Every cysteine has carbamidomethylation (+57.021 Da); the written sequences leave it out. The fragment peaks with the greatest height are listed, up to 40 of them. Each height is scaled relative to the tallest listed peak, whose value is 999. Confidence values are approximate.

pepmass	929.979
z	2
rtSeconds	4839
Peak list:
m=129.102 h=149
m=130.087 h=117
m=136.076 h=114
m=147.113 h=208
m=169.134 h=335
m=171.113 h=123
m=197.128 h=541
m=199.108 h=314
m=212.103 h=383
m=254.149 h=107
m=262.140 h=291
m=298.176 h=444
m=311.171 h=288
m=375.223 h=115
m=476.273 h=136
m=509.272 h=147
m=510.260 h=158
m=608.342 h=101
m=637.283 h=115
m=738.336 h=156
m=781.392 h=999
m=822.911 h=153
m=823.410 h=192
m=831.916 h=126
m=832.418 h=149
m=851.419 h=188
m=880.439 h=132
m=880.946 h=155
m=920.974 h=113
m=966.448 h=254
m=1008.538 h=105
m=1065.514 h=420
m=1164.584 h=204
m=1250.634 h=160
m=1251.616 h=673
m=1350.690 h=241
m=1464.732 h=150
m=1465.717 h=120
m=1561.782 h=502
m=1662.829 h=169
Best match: no confident match
Precursor neutral mass: 1857.943 Da

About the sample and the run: Origin (species): Ectocarpus siliculosus. Sample conditions: strain: Ec32; material: histones from isolated nuclei; extract: acid-extracted histones, SDS-PAGE gel band, protease digest. Digestion enzyme: trypsin. The measurements used Q Exactive HF-X as the mass spectrometer and HCD for fragmentation.